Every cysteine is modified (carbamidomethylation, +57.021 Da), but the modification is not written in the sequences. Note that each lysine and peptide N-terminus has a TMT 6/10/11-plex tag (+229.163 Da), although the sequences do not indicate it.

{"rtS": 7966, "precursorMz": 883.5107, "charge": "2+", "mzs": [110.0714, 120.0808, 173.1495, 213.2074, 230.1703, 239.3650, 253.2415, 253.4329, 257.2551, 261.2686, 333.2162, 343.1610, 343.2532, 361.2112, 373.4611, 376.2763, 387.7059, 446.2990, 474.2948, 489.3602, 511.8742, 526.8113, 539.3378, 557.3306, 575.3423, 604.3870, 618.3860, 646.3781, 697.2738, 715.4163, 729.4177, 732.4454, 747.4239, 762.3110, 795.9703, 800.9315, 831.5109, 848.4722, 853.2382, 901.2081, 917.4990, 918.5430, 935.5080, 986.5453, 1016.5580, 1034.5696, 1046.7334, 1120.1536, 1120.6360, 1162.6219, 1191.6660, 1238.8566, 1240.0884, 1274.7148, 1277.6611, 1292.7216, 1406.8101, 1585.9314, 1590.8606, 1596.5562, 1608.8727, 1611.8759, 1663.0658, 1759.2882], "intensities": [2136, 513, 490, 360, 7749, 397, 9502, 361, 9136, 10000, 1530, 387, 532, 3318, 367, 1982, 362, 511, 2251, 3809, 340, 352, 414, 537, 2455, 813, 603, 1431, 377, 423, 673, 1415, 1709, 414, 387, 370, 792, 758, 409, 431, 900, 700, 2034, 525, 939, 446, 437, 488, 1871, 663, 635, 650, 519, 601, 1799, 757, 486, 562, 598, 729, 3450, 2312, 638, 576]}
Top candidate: MLTATTSVQDLK
Reliability: 0.99
PTMs: only the fixed ones
Chemical formula: C71[13C]8H138N16[15N]2O24S
Theoretical neutral mass: 1765.0061 Da
Explained intensity: 47%
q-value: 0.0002
Measured neutral mass: 1765.007 Da
Fragment ions:
- 230.1703: tag ion
- 333.2162: a1
- 343.1610: internal VQD
- 361.2112: b1
- 376.2763: y1
- 446.2990: a2
- 474.2948: b2
- 489.3602: y2
- 557.3306: b3-H2O
- 575.3423: b3
- 604.3870: y3
- 618.3860: a4
- 646.3781: b4
- 715.4163: y4-NH3
- 729.4177: b5-H2O
- 732.4454: y4
- 747.4239: b5
- 831.5109: y5
- 848.4722: b6
- 917.4990: b7-H2O
- 918.5430: y6
- 935.5080: b7
- 1016.5580: b8-H2O
- 1034.5696: b8
- 1120.6360: y8
- 1162.6219: b9
- 1191.6660: y9
- 1274.7148: y10-H2O
- 1277.6611: b10
- 1292.7216: y10

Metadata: Species sampled: Mytilus galloprovincialis. The sample: run type: fraction series; material: gills; mixed conditions: control, solvent control (acetone) and TDCPP 10 µg/L at 7 and 28 days; extract: high pH reversed-phase peptide fraction; fraction: fraction 6. The proteins had been digested by trypsin. Spectra were acquired on LTQ Orbitrap Elite.